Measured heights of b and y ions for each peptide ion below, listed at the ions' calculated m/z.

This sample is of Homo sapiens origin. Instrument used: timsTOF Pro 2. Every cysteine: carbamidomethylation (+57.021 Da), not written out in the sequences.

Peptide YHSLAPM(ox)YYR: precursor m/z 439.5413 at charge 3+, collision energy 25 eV
301.13 : 44 (b2)
335.17 : 47 (b6(2+))
338.18 : 8 (y2)
373.17 : 74 (y5(2+))
388.16 : 24 (b3)
408.69 : 56 (y6(2+))
501.25 : 81 (y3)
572.28 : 100 (b5)
648.28 : 27 (y4)
745.33 : 49 (y5)
816.37 : 32 (y6)
979.43 : 13 (b8)

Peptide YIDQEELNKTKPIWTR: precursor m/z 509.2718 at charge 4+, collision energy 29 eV
336.70 : 31 (y5(2+))
462.25 : 33 (y3)
520.24 : 17 (b4)
572.34 : 42 (y9(2+))
575.33 : 13 (y4)
628.88 : 17 (y10(2+))
649.28 : 10 (b5)
672.38 : 100 (y5)
693.40 : 19 (y11(2+))
757.92 : 47 (y12(2+))
778.33 : 12 (b6)
800.48 : 14 (y6)
821.95 : 16 (y13(2+))
879.46 : 33 (y14(2+))
879.96 : 14 (b14(2+))
901.53 : 6 (y7)
1029.62 : 12 (y8)
1143.66 : 21 (y9)

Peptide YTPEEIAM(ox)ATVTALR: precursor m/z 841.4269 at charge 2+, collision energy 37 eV
265.12 : 44 (b2)
288.20 : 55 (y2)
359.24 : 41 (y3)
460.29 : 79 (y4)
620.26 : 57 (b5)
660.40 : 57 (y6)
731.44 : 50 (y7)
733.34 : 46 (b6)
804.38 : 35 (b7)
878.48 : 73 (y8)
949.51 : 70 (y9)
951.41 : 25 (b8)
1022.45 : 18 (b9)
1062.60 : 100 (y10)
1123.50 : 14 (b10)
1191.64 : 48 (y11)
1222.57 : 31 (b11)
1320.68 : 17 (y12)
1417.74 : 35 (y13)

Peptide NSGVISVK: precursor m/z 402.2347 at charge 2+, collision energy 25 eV
246.18 : 31 (y2)
259.10 : 28 (b3)
333.21 : 29 (y3)
358.17 : 20 (b4)
446.30 : 100 (y4)
545.37 : 20 (y5)
558.29 : 20 (b6)
602.39 : 72 (y6)
657.36 : 18 (b7)
689.42 : 51 (y7)

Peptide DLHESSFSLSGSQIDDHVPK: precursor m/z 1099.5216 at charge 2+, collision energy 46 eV
343.23 : 63 (y3)
366.18 : 63 (b3)
480.29 : 99 (y4)
495.22 : 100 (b4)
582.25 : 38 (b5)
595.32 : 85 (y5)
710.35 : 15 (y6)
816.35 : 50 (b7)
823.43 : 69 (y7)
903.38 : 74 (b8)
1016.47 : 44 (b9)
1095.54 : 15 (y10)

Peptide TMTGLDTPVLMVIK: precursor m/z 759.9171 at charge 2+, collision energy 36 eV
233.10 : 40 (b2)
334.14 : 51 (b3)
359.27 : 19 (y3)
391.16 : 25 (b4)
490.31 : 20 (y4)
504.25 : 47 (b5)
603.39 : 20 (y5)
619.28 : 30 (b6)
702.46 : 14 (y6)
720.32 : 37 (b7)
799.51 : 100 (y7)
817.38 : 11 (b8)
900.56 : 41 (y8)
916.44 : 20 (b9)
1015.59 : 51 (y9)
1029.53 : 11 (b10)
1128.67 : 31 (y10)
1185.69 : 49 (y11)
1259.64 : 10 (b12)
1286.74 : 28 (y12)
1372.72 : 10 (b13)

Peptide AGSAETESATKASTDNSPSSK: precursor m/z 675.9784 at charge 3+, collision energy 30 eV
287.14 : 48 (b4)
416.18 : 23 (b5)
418.19 : 7 (y8(2+))
418.23 : 6 (y4)
461.71 : 23 (y9(2+))
497.23 : 24 (y10(2+))
505.26 : 11 (y5)
517.23 : 13 (b6)
517.24 : 13 (b11(2+))
561.28 : 14 (y11(2+))
596.28 : 15 (b13(2+))
619.30 : 14 (y6)
646.27 : 14 (b7)
646.80 : 13 (b14(2+))
647.32 : 43 (y13(2+))
690.83 : 15 (y14(2+))
704.32 : 32 (b15(2+))
733.30 : 7 (b8)
734.33 : 24 (y7)
755.35 : 19 (y15(2+))
804.34 : 30 (b9)
804.85 : 17 (b17(2+))
805.88 : 47 (y16(2+))
835.38 : 20 (y8)
870.40 : 100 (y17(2+))
905.38 : 16 (b10)
905.92 : 39 (y18(2+))
922.41 : 8 (y9)
940.41 : 11 (b20(2+))
949.43 : 28 (y19(2+))
977.95 : 7 (y20(2+))
993.45 : 17 (y10)
1104.52 : 13 (b12)
1121.54 : 9 (y11)
1222.59 : 11 (y12)

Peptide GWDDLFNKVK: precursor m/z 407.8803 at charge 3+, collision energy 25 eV
244.11 : 13 (b2)
246.18 : 26 (y2)
318.20 : 38 (y5(2+))
374.28 : 20 (y3)
374.74 : 18 (y6(2+))
474.16 : 10 (b4)
488.32 : 37 (y4)
489.77 : 42 (y8(2+))
587.25 : 17 (b5)
635.39 : 100 (y5)
748.47 : 23 (y6)
863.50 : 5 (y7)
978.53 : 24 (y8)

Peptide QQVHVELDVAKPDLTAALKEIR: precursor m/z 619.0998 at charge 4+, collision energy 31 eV
365.23 : 80 (y6(2+))
417.25 : 32 (y3)
475.24 : 46 (b8(2+))
545.34 : 73 (y4)
613.86 : 100 (y11(2+))
658.42 : 20 (y5)
677.91 : 59 (y12(2+))
800.50 : 22 (y7)
1093.59 : 53 (b20(2+))
1119.58 : 56 (b10)

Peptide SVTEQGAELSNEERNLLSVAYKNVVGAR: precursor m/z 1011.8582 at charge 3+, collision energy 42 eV
417.20 : 95 (b4)
545.26 : 93 (b5)
673.32 : 74 (b7)
743.45 : 32 (y7)
802.36 : 73 (b8)
906.52 : 77 (y8)
977.55 : 73 (y9)
1060.07 : 57 (y19(2+))
1076.62 : 100 (y10)

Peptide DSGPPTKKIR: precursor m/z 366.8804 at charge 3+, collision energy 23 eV
288.20 : 44 (y2)
371.75 : 48 (y6(2+))
416.30 : 45 (y3)
420.28 : 70 (y7(2+))
448.79 : 54 (y8(2+))
462.76 : 45 (b9(2+))
492.30 : 66 (y9(2+))
544.39 : 26 (y4)
645.44 : 49 (y5)
742.49 : 100 (y6)

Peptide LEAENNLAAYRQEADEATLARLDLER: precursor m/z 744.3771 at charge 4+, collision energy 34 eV
243.13 : 54 (b2)
304.16 : 44 (y2)
314.17 : 54 (b3)
417.25 : 43 (y3)
443.21 : 10 (b4)
557.26 : 38 (b5)
579.34 : 48 (y10(2+))
643.86 : 25 (y11(2+))
645.36 : 39 (y5)
671.30 : 86 (b6)
687.34 : 23 (b12(2+))
701.37 : 52 (y12(2+))
736.89 : 100 (y13(2+))
751.87 : 52 (b13(2+))
784.38 : 38 (b7)
801.41 : 65 (y14(2+))
855.42 : 45 (b8)
926.46 : 50 (b9)
995.46 : 30 (b18(2+))

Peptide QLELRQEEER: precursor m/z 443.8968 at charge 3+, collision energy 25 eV
242.15 : 23 (b2)
304.16 : 26 (y2)
423.71 : 18 (y6(2+))
433.20 : 42 (y3)
480.25 : 34 (y7(2+))
544.77 : 60 (y8(2+))
562.25 : 24 (y4)
601.31 : 100 (y9(2+))
690.31 : 23 (y5)